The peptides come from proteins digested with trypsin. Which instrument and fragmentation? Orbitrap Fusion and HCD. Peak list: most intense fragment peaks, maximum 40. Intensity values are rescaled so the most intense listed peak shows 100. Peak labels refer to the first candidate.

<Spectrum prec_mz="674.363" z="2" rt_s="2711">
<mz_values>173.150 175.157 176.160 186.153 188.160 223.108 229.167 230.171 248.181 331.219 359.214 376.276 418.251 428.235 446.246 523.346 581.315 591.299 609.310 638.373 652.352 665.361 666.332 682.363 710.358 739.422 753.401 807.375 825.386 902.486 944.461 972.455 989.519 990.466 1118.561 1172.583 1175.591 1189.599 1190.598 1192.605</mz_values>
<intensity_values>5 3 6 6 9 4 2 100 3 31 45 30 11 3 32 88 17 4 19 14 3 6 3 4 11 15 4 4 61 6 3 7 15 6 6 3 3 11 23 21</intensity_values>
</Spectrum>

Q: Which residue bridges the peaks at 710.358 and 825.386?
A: The gap is 115.028, which matches aspartate (D), residue mass 115.027.

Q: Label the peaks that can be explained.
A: 230.171 [whole tag], 331.219 [a1], 359.214 [b1], 376.276 [y1], 418.251 [a2], 428.235 [b2-H2O], 446.246 [b2], 523.346 [y2], 581.315 [a3], 591.299 [b3-H2O], 609.310 [b3], 638.373 [y3], 665.361 [parent-H2O^2], 682.363 [a4], 710.358 [b4], 739.422 [y4], 807.375 [b5-H2O], 825.386 [b5], 902.486 [y5], 944.461 [a6], 972.455 [b6], 989.519 [y6]

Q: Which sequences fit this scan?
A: [TMT6plex]-ESYTDFK[TMT6plex]
Confidence: very strong, 99%
Not ruled out: none found